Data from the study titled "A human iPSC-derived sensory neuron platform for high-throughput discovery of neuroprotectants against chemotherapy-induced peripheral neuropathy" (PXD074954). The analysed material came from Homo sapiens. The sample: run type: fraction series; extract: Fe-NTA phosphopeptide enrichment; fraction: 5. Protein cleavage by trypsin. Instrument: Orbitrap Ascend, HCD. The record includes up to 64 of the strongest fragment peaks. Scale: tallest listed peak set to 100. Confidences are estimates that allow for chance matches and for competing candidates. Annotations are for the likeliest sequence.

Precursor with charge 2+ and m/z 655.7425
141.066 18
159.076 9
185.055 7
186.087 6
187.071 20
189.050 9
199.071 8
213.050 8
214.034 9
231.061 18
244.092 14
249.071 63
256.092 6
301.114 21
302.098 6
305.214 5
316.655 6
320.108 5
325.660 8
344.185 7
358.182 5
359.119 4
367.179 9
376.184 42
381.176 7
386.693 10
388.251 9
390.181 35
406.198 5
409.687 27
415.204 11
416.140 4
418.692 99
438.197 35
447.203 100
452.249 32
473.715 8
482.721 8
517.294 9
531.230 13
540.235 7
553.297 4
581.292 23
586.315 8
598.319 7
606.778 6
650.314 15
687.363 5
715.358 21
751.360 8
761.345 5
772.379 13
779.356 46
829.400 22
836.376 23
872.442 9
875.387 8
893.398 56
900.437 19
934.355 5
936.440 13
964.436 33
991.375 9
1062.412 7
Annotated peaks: 249.071 = y2 +DD, 320.108 = y3 +A, 452.249 = b1 +(tmtpro)-M(ox), 581.292 = b2 +E, 934.355 = b5 +S(ph)EG, 991.375 = b6 +G, 1062.412 = b7 +A, 231.061 = y2-H2O, 302.098 = y3-H2O, 359.119 = y4-H2O, 416.140 = y5-H2O, 517.294 = b2-CH4SO, 650.314 = b3-H3PO4, 779.356 = b4-H3PO4, 836.376 = b5-H3PO4, 893.398 = b6-H3PO4, 964.436 = b7-H3PO4, 553.297 = a2, 186.087 = int. GGA, 244.092 = int. EGG, 301.114 = int. GGAD, 305.214 = cleaved tag
Rank 1: (tmtpro)-M(ox)ES(ph)EGGADD
How sure: near certain, 99%
Runners-up: none in contention
Formula: C41[13C]7H77N10[15N]2O26PS; Calculated monoisotopic mass: 1309.4706 Da; Mass error: -0.1 ppm; Explained intensity: 37%; Observed mass: 1309.470 Da; Cleavage: one end was not made by the enzyme; Stretches of unproven order: S3-G5